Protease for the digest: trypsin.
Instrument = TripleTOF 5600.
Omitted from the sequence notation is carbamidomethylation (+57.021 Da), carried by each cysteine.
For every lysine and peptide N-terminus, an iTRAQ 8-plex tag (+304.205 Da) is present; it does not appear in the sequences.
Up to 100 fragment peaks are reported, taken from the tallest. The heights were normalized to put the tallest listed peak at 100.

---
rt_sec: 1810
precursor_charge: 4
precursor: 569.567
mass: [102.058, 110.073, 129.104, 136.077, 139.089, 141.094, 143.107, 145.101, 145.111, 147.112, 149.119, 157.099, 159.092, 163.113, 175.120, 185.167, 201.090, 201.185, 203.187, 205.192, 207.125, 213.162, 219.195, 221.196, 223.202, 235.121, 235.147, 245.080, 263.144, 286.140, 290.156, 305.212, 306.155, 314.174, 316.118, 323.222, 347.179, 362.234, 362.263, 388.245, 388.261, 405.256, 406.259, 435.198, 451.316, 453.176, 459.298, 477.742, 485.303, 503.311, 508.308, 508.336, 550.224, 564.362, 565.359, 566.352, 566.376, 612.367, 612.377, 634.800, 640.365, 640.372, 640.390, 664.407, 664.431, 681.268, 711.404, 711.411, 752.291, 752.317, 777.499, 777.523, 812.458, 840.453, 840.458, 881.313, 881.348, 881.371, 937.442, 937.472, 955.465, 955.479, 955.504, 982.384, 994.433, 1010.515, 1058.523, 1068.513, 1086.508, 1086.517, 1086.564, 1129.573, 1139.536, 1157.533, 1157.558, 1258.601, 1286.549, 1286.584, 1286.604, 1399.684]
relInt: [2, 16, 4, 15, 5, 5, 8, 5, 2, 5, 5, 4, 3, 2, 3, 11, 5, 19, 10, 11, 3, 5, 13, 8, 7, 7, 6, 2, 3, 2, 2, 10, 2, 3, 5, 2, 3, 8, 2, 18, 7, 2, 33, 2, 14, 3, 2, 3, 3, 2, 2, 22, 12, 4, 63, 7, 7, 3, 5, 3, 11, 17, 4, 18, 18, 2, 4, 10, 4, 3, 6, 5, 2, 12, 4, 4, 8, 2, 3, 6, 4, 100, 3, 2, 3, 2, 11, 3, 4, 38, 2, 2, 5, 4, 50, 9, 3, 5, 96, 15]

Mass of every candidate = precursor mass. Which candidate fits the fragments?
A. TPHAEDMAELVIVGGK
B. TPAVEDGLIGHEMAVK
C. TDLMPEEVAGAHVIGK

Option A. Count the b and y ions that match: 15 for A, 3 for B and 3 for C.

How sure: 0.99
Fragment ions: 110.073 -> immonium H, 129.104 -> int. VG-CO, 157.099 -> int. VG, 207.125 -> int. PH-CO, 235.121 -> int. PH, 305.212 -> cleaved tag, 306.155 -> int. PHA, 406.259 -> b1, 435.198 -> int. PHAE, 451.316 -> y1, 453.176 -> int. HAED, 485.303 -> b2-H2O, 503.311 -> b2, 508.336 -> y2, 550.224 -> int. PHAED, 565.359 -> y3, 612.377 -> a3, 634.800 -> b9-H2O++, 640.372 -> b3, 664.431 -> y4, 681.268 -> int. PHAEDM, 711.411 -> b4, 777.523 -> y5, 812.458 -> a5, 840.453 -> b5, 937.472 -> b6-H2O, 955.479 -> b6, 1058.523 -> a7, 1068.513 -> b7-H2O, 1086.517 -> b7, 1139.536 -> b8-H2O, 1157.558 -> b8, 1258.601 -> a9, 1286.604 -> b9, 1399.684 -> b10